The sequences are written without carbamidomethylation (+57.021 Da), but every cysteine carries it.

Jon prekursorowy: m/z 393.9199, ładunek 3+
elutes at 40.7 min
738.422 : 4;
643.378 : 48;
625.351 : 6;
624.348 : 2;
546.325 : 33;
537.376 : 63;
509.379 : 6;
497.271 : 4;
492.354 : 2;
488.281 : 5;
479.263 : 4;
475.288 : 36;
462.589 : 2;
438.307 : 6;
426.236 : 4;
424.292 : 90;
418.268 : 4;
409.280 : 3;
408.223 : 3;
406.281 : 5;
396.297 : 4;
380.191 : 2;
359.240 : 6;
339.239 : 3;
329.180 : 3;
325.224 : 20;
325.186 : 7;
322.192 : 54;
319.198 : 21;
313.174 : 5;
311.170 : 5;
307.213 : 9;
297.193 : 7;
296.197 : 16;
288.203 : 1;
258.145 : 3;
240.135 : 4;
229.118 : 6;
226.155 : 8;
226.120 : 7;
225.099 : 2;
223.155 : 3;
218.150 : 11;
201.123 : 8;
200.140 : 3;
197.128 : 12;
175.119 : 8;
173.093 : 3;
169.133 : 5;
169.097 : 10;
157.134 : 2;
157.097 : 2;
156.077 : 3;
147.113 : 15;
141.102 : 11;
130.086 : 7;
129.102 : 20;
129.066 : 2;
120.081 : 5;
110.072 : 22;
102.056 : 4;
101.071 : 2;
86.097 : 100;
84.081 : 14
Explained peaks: 86.097 imm L/I, 424.292 b4, 537.376 b5, 322.192 y7 2+, 643.378 y7, 475.288 y5, 546.325 y6, 319.198 y3, 129.102 y1-H2O, 325.224 b3, 296.197 internal PVV, 147.113 y1, 84.081 imm K-NH3, 197.128 internal PV, 141.102 internal PA-CO, 218.150 y2, 169.097 internal PA, 307.213 b3-H2O, 201.123 y2-NH3, 226.155 b2, 130.086 y1-NH3, 226.120 internal PAG, 325.186 internal PAGV, 509.379 a5, 406.281 b4-H2O, 169.133 internal PV-CO, 240.135 internal GVT-H2O, 426.236 internal PAGVT, 396.297 a4, 497.271 internal PAGVTA, 418.268 y4, 258.145 internal GVT, 329.180 internal AGVT, 409.280 internal PVVI, 173.093 internal TA, 200.140 y2-H2O, 101.071 internal AG-CO, 157.097 internal GV, 129.066 internal AG
Proposed peptide: KPVVIPAGVTAK
Match probability: 99%
Monoisotopic mass: 1178.7387 Da; Mass error: -0.7 ppm; Intensity explained: 85%; Backbone bonds with an ion: 10 of 11; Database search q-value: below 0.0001; Source protein: Large ribosomal subunit protein uL6 (rplF, A0ABX6EKT1); Location: 7-18

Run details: Source species: Methylocystis hydrogenophila. Experimental condition: strain: SC2; material: cells. The digest was prepared with trypsin. Mass spectrometer used: Q Exactive.